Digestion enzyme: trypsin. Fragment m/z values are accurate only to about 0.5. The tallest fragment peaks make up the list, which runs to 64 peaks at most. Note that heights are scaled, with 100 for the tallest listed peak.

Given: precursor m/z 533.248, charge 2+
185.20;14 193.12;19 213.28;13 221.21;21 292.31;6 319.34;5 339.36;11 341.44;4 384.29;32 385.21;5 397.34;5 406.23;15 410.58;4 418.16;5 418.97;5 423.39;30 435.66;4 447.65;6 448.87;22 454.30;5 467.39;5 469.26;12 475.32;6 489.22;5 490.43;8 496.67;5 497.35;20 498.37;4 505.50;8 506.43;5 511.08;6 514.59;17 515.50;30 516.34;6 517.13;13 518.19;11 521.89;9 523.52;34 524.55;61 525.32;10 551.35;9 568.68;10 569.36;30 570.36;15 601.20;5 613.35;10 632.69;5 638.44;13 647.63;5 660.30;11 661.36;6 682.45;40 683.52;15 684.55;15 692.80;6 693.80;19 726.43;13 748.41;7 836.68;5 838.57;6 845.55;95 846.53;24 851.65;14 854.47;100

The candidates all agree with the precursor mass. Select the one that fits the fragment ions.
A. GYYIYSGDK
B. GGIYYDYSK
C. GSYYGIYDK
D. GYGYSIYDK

Choice A, GYYIYSGDK.

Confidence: secure, 99%
Identified fragments: 319.34 [y3], 406.23 [y4], 569.36 [y5], 682.45 [y6], 845.55 [y7], 423.39 [y7²⁺], 221.21 [b2], 384.29 [b3], 497.35 [b4], 660.30 [b5], 551.35 [y5-H2O], 193.12 [a2], 524.55 [precursor-H2O²⁺], 385.21 [b3 iso1], 498.37 [b4 iso1], 570.36 [y5 iso1], 661.36 [b5 iso1], 683.52 [y6 iso1], 846.53 [y7 iso1]